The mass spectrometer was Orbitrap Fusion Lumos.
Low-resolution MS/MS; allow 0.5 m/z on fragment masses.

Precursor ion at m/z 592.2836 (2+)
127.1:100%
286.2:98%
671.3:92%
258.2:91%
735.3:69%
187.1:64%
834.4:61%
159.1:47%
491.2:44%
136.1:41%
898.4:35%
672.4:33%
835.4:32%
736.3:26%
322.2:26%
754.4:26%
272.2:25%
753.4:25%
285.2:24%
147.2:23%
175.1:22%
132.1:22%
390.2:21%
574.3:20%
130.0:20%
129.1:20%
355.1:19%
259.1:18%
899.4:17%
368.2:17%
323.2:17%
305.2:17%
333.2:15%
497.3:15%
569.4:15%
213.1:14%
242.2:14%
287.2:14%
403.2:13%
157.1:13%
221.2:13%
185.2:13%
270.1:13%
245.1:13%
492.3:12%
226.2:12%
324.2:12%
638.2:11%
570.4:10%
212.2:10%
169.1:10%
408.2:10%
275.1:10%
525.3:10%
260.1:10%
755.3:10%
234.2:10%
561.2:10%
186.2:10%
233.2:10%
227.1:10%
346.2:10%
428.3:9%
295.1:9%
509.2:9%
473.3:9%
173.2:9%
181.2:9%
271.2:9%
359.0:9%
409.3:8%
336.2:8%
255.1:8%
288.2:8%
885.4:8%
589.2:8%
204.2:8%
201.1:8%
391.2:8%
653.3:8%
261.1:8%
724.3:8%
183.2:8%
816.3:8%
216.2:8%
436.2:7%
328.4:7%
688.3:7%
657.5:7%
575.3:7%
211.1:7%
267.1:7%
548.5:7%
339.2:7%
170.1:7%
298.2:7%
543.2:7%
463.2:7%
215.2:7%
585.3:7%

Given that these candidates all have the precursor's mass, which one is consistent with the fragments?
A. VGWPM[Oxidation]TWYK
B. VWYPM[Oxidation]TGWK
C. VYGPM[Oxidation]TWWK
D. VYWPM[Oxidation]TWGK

Answer: B, VWYPM[Oxidation]TGWK. Totals of matched b and y ions: 4 for A, 10 for B, 3 for C and 8 for D.

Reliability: 0.99
Fragment matches: 129.1 [y1-H2O+], 130.0 [y1-NH3+], 136.1 [Imm-Y], 147.2 [y1+], 159.1 [Imm-W], 258.2 [a2+], 286.2 [b2+], 333.2 [y2+], 368.2 [y6++], 390.2 [y3+], 491.2 [y4+], 492.3 [y4+ iso1], 638.2 [y5+], 735.3 [y6+], 736.3 [y6+ iso1], 898.4 [y7+], 899.4 [y7+ iso1]